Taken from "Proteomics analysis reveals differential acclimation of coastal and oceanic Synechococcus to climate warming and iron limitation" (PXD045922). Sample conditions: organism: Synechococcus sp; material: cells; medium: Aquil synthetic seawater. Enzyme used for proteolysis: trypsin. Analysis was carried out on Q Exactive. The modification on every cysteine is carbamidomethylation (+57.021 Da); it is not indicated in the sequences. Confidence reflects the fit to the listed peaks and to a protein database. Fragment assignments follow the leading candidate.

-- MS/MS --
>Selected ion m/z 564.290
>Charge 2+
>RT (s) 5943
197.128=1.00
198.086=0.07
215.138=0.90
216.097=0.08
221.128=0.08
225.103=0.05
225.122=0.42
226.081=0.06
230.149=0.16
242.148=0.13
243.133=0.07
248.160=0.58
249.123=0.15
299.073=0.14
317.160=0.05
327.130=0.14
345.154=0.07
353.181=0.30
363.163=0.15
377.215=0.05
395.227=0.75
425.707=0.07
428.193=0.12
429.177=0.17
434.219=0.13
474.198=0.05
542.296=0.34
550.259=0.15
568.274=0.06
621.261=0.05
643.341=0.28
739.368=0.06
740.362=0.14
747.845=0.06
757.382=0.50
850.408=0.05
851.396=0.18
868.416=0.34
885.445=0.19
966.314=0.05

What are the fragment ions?
| m/z | ion |
|---|---|
| 248.160 | y2 |
| 395.227 | y3 |
| 542.296 | y4 |
| 643.341 | y5 |
| 757.382 | y6 |
| 885.445 | y7 |
| 243.133 | b2 |
| 230.149 | y2-H2O |
| 377.215 | y3-H2O |
| 739.368 | y6-H2O |
| 740.362 | y6-NH3 |
| 868.416 | y7-NH3 |
| 434.219 | y7-H2O^2 |
| 225.122 | b2-H2O |
| 353.181 | b3-H2O |
| 568.274 | b5-H2O |
| 215.138 | a2 |
| 198.086 | int. NT-H2O |
| 216.097 | int. NT |
| 221.128 | int. TF-CO |
| 242.148 | int. LQ |
| 249.123 | int. TF |
| 345.154 | int. NTF-H2O |
| 363.163 | int. NTF |

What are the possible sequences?
ELQNTFFTK
Probability correct: 99%
Other possibilities: n/a